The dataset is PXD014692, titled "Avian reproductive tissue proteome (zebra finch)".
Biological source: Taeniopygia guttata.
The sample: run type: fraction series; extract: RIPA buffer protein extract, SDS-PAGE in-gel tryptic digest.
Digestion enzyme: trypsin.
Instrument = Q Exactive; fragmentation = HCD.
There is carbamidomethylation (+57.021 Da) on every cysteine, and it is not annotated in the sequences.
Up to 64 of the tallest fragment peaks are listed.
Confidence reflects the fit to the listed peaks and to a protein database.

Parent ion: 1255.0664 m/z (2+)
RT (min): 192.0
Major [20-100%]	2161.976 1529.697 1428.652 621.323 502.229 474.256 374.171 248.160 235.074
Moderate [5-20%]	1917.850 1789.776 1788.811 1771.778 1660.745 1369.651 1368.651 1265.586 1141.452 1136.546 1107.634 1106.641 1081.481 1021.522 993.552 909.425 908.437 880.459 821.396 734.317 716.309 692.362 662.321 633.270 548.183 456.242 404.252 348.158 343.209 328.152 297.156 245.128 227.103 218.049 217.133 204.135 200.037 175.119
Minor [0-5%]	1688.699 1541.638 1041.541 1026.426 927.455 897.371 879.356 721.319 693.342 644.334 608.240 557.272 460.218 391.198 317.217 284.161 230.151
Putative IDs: {"SM[Oxidation]IPFEQMTYEDLSEAFPETK": 0.99}
Modified residues: oxidation on M2; Molecular formula: C111H165N23O39S2; Monoisotopic mass: 2508.1076 Da; Precursor error: +4.2 ppm; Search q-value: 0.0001; Order not fixed by the main ion series: S1-M2, P4-F5, P18-E19, T20-K21
What each peak is: y2+ (248.160) | y4+ (474.256) | y5+ (621.323) | y6+ (692.362) | y7+ (821.396) | y8+ (908.437) | y9+ (1021.522) | y10+ (1136.546) | y11+ (1265.586) | y12+ (1428.652) | y13+ (1529.697) | y14+ (1660.745) | y15+ (1788.811) | y16+ (1917.850) | y18+ (2161.976) | b2+ (235.074) | b3+ (348.158) | b6+ (721.319) | b9+ (1081.481) | b14+ (1688.699) | y2-H2O+ (230.151) | y4-H2O+ (456.242) | y15-NH3+ (1771.778) | b3-CH4SO+ (284.161) | int PF-CO (217.133) | int PE (227.103) | int PF (245.128) | int PET (328.152) | int PFE (374.171) | int PFEQ (502.229) | int PFEQM (633.270) | int PFEQMT (734.317)